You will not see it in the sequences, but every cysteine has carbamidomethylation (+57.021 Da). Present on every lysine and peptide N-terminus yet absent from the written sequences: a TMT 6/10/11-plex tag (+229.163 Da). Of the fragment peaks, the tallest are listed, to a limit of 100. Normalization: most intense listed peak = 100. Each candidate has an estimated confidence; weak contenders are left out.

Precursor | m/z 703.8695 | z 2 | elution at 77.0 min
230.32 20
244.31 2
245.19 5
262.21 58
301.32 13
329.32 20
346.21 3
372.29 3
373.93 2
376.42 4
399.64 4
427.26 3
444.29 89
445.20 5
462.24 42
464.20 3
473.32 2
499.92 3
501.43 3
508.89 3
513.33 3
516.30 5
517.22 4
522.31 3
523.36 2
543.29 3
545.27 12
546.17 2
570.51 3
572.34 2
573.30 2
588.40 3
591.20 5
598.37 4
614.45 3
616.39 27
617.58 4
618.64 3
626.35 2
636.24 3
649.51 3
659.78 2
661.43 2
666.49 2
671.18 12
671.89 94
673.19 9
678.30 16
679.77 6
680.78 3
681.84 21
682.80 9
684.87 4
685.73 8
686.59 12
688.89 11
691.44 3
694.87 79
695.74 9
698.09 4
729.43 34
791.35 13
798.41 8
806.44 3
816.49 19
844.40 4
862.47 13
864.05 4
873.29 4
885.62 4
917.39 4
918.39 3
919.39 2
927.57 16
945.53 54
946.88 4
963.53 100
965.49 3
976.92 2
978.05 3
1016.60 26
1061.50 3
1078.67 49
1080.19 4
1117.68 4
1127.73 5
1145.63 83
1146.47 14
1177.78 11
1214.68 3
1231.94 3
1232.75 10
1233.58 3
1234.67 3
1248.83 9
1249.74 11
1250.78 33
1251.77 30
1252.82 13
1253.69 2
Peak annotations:
262.21  y2 +SR
462.24  y4 +AE
678.30  y6 +SE
791.35  y7 +L
862.47  y8 +A
963.53  y9 +T
1078.67  y10 +D
329.32  b1 +V
444.29  b2 +D
545.27  b3 +T
616.39  b4 +A
729.43  b5 +L
816.49  b6 +S
945.53  b7 +E
1016.60  b8 +A
1145.63  b9 +E
1232.75  b10 +S
245.19  y2-17
573.30  y5-18
844.40  y8-18
1061.50  y10-17
598.37  b4-18
798.41  b6-18
927.57  b7-18
1214.68  b10-18
301.32  a1
588.40  a4
1117.68  a9
694.87  precursor-18^2
546.17  b3 M+1
617.58  b4 M+1
1146.47  b9 M+1
1233.58  b10 M+1
Interpretation: VDTALSEAESR
ID confidence: 0.99
Modifications: only the fixed ones
Chemical formula: C55[13C]4H100N15[15N]O23
Calculated monoisotopic mass: 1405.7252 Da
Precursor mass error: -0.5 ppm
Share of listed intensity explained: 64%
Bond coverage: 10 of 10
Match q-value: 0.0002
Protein's organism: Paratrimastix pyriformis
Precursor neutral mass: 1405.724 Da
Residues the ladder does not order: none

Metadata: Taxon: Paratrimastix pyriformis. Sample details: material: cells; tmt channels: differential centrifugation subcellular fractions (LOPIT). Proteins were cut into peptides with trypsin. The fragmentation method was CID, and the measurements were made on Orbitrap Fusion. Fragment m/z values are accurate only to about 0.5.